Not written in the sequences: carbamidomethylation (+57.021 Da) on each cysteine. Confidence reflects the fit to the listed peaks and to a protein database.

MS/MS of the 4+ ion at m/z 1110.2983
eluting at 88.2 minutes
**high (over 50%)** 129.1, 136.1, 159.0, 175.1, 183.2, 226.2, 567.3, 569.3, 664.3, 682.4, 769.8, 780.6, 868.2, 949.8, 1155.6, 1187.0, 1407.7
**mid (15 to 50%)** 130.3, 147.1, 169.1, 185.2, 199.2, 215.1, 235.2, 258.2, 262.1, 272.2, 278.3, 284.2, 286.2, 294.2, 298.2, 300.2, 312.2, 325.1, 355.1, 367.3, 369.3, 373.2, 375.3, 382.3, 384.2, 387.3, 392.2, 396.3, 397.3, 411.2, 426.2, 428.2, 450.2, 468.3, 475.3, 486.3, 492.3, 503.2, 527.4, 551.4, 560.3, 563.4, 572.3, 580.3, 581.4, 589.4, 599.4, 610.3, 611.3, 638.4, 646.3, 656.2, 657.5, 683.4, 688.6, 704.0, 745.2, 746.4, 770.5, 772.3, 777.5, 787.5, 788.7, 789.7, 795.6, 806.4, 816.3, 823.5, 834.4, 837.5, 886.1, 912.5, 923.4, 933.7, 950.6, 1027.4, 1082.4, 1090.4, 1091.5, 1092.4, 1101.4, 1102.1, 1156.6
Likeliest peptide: WVDPHFNDSNYDSIVYNPITYYPVPKPTTQVGQQVLDK (very likely, 90%)
PTMs: none
Theoretical neutral mass: 4437.1594 Da
Error: +1.1 ppm
Share of listed intensity explained: 15%
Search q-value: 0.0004
Marked peaks: 147.1: y1, 262.1: y2, 375.3: y3, 787.5: y7, 1187.0: y21^2, 286.2: b2, 688.6: b11^2, 1082.4: b18^2, 129.1: y1-H2O, 258.2: a2, 373.2: a3, 136.1: imm. Y, 159.0: imm. W

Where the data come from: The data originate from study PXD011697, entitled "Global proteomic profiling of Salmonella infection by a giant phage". In terms of species, the sample is from Salmonella phage SPN3US. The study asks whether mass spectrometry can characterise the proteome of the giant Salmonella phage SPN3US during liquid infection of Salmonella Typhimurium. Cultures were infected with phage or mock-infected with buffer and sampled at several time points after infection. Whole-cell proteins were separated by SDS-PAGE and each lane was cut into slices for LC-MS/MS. Cleavage enzyme: trypsin. Which instrument? Orbitrap Fusion Lumos. MS2 resolution: low (0.5 m/z tolerance).